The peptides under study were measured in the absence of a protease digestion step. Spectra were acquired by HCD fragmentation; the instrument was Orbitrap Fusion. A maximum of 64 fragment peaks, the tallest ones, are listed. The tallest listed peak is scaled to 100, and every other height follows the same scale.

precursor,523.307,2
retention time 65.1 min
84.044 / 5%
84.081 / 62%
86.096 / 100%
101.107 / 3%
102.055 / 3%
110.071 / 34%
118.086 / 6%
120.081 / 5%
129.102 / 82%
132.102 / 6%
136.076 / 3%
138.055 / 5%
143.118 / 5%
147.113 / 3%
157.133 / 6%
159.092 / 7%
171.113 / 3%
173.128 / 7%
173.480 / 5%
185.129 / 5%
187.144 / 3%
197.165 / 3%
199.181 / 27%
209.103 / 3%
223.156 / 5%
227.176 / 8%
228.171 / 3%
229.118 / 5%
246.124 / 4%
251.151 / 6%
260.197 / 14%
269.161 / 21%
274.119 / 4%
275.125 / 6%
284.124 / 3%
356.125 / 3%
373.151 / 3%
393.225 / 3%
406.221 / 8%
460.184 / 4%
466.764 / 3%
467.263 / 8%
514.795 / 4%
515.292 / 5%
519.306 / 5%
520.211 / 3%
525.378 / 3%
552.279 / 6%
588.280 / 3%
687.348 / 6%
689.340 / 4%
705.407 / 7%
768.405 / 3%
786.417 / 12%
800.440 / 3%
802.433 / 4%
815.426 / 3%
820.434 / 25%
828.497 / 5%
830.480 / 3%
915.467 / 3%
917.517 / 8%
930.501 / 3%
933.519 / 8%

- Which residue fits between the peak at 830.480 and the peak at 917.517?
  Gap 87.037: serine (S), residue mass 87.032.

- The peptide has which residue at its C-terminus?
  Leucine or isoleucine (L/I)

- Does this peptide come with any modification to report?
  None to report.

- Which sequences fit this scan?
  #1 KSWADVVKL (99%)

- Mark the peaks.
  132.102: y1; 260.197: y2; 830.480: y7; 917.517: y8; 588.280: b5; 687.348: b6; 786.417: b7; 768.405: b7-H2O; 101.107: a1; 514.795: p-NH3++; 373.151: internal WAD; 460.184: internal SWAD; 84.081: K-NH3 immonium; 86.096: L/I immonium; 159.092: W immonium; 515.292: p-NH3++ iso1
Further peaks fit a co-eluting peptide: ILDSVLHHL (2+, m/z 523.80): 227.176: b2; 269.161: y2; 406.221: y3; 519.306: y4; 705.407: y6; 820.434: y7; 933.519: y8